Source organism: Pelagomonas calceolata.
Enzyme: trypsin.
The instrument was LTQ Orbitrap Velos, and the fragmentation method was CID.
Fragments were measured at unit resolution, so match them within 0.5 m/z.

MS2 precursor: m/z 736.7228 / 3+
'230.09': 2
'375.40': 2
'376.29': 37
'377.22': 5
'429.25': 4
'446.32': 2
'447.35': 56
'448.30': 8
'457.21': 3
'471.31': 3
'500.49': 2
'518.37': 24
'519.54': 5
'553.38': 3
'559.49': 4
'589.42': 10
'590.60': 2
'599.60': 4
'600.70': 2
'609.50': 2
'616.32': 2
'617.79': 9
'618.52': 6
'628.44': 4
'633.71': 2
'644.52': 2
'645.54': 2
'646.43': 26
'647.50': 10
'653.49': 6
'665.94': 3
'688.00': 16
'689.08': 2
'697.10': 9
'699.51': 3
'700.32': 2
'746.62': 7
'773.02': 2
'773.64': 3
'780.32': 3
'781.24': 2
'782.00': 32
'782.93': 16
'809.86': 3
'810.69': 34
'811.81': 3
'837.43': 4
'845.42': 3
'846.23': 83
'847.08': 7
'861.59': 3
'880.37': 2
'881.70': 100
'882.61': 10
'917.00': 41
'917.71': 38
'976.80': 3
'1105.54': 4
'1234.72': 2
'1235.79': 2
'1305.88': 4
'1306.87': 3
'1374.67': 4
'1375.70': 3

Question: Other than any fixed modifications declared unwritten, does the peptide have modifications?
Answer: Yes - a TMT 6/10/11-plex tag on the N-terminus and a TMT 6/10/11-plex tag on K17.

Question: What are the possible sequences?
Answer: (tmt)-QIFNEDEEASVAGAAAK(tmt)
Match probability: 99%
Also possible: none close

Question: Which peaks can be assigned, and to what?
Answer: 376.29: y1, 377.22: y1 isotope, 429.25: y2-H2O, 447.35: y2, 448.30: y2 isotope, 471.31: b2, 518.37: y3, 519.54: y3 isotope, 589.42: y4, 590.60: y4 isotope, 617.79: b8 2+, 618.52: b3, 628.44: y5-H2O, 646.43: y5, 647.50: y5 isotope, 653.49: b9 2+, 688.00: b10-H2O 2+, 697.10: b10 2+, 699.51: y6-H2O, 746.62: b11 2+, 782.00: b12 2+, 810.69: b13 2+, 846.23: b14 2+, 861.59: b5, 881.70: b15 2+, 917.00: b16 2+, 1105.54: b7, 1234.72: b8, 1374.67: b10-H2O, 1375.70: b10-H2O isotope

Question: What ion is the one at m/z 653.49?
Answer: The signal at m/z 653.49 corresponds to b9 2+, namely the first 9 residues (QIFNEDEEA), charge 2+.